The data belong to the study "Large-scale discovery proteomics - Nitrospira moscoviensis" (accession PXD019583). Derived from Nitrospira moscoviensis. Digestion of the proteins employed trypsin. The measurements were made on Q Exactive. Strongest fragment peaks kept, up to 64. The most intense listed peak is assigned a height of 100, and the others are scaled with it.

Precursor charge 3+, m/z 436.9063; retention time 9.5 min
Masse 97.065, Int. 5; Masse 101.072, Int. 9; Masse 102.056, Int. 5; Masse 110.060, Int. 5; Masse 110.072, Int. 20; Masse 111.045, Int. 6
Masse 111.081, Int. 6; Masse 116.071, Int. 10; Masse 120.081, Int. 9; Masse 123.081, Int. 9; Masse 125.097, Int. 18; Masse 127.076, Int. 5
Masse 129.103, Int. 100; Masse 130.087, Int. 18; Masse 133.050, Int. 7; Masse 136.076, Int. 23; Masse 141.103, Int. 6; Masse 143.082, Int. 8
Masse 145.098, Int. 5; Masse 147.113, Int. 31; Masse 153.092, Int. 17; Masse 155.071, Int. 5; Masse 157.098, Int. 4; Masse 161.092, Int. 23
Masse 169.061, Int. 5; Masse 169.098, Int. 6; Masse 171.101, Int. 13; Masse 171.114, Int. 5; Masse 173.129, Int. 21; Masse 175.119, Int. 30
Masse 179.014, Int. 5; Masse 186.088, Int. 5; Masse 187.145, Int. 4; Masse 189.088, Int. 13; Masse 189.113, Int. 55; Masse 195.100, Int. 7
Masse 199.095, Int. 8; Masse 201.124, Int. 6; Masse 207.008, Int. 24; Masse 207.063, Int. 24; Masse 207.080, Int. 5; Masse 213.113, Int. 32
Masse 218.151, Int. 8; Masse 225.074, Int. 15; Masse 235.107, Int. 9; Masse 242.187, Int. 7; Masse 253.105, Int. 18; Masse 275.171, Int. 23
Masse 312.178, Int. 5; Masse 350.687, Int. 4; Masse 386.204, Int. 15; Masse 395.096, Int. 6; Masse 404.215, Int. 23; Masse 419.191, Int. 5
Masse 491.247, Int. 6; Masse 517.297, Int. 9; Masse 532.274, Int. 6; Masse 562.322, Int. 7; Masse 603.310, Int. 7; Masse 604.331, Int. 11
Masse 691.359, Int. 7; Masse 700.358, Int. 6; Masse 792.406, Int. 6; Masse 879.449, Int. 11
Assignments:
147.11 → y1 +K
218.15 → y2 +A
275.17 → y3 +G
404.22 → y4 +E
604.33 → y6 +SI
691.36 → y7 +S
879.45 → y9 +ST
189.09 → b2 +TS
517.30 → b5 +LKS
792.41 → b8 +TSS
129.10 → y1-18
130.09 → y1-17
201.12 → y2-17
386.20 → y4-18
161.09 → a2
102.06 → Imm-E
Peptide: TSLKSTSSIEGAK
P(correct): 99%
Mods: none | Elemental formula: C54H97N15O22 | Calculated monoisotopic mass: 1307.6933 Da | Intensity explained: 37% | Bonds covered: 10 of 12 | Precursor neutral mass: 1307.697 Da | Stretches of unproven order: T1-S2, L3-K4